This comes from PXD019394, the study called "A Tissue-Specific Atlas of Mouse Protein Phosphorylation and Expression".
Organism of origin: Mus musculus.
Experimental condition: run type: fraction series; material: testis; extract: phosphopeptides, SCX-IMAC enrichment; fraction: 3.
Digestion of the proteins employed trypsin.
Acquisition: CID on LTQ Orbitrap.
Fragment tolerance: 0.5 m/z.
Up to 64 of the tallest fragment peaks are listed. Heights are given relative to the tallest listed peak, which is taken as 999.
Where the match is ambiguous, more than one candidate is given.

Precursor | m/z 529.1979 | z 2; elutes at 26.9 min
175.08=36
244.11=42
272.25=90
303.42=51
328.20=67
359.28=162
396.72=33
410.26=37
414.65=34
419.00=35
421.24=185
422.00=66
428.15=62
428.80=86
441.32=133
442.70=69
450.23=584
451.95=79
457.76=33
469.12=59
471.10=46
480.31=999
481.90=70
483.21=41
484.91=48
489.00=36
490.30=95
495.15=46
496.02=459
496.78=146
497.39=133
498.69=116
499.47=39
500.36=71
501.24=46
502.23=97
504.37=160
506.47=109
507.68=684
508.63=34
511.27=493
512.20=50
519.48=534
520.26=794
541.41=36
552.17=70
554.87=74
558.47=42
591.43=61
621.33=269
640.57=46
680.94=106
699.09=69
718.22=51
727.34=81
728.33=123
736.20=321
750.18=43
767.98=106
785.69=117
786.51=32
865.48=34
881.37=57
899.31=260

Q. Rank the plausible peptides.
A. [Carbamyl]-DYDDM[Oxidation]SPR
Certainty: probable
Other contenders: -

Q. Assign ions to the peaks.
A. 520.26 (parent-H2O++) | 450.23 (y7++) | 736.20 (y6) | 621.33 (y5) | 899.31 (y7) | 359.28 (y3) | 441.32 (y7-H2O++) | 506.47 (y4) | 272.25 (y2) | 552.17 (b4) | 881.37 (y7-H2O) | 175.08 (y1)

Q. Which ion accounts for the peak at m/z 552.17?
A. Peak m/z 552.17 -> b4: the first 4 residues (DYDD), charge 1+.

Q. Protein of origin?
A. Heterogeneous nuclear ribonucleoprotein K (Hnrnpk, P61979), residues 279 to 286.